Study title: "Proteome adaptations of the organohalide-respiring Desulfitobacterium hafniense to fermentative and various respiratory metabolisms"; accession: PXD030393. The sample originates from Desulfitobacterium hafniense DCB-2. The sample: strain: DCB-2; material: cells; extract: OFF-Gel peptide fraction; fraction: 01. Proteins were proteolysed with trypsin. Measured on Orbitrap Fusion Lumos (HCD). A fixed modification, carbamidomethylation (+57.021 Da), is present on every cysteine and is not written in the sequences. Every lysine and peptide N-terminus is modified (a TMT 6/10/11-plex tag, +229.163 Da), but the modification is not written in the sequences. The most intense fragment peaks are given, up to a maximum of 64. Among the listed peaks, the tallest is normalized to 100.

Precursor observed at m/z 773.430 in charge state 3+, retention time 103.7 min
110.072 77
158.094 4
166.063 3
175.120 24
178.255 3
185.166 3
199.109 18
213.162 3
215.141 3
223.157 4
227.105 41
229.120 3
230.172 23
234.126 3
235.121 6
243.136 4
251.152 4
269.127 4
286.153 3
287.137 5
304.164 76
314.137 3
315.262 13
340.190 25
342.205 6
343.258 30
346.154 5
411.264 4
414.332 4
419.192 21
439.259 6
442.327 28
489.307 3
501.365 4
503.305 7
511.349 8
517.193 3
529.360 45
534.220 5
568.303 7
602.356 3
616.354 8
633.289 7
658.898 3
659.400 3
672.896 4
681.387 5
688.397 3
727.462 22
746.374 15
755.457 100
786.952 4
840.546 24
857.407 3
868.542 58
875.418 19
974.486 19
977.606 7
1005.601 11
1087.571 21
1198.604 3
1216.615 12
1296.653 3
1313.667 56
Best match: IVSPELHPELVELVDDER
Match probability: 90%
Elemental formula: C100[13C]4H169N24[15N]O34
Monoisotopic mass: 2317.2368 Da
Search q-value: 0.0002
From protein: precorrin-2 dehydrogenase (Dhaf_3356, B8G2M4)
Assignments:
755.457 → b5
110.072 → imm H
304.164 → y2
868.542 → b6
1313.667 → y11
529.360 → b3
227.105 → internal PE
343.258 → b1
442.327 → b2
340.190 → internal PEL
175.120 → y1
840.546 → a6
230.172 → intact tag
727.462 → a5
419.192 → y3
1087.571 → y9
974.486 → y8
875.418 → y7
199.109 → internal PE-28
746.374 → y6
315.262 → a1
1216.615 → y10
1005.601 → b7
511.349 → b3-18
616.354 → b9^2
503.305 → b7^2
568.303 → internal PELVE
633.289 → y5
977.606 → a7
439.259 → internal PELV
342.205 → internal ELV
235.121 → internal HP
287.137 → y2-17
534.220 → y4
681.387 → internal PELVEL
251.152 → internal LH
223.157 → internal LH-28
243.136 → internal EL
786.952 → b12^2
414.332 → a2
501.365 → a3
158.094 → y1-17
672.896 → b10^2
857.407 → y7-18
185.166 → internal LV-28
215.141 → internal EL-28
286.153 → y2-18
213.162 → internal LV
229.120 → internal VE
1198.604 → y10-18
517.193 → y4-17
1296.653 → y11-17
314.137 → internal SPE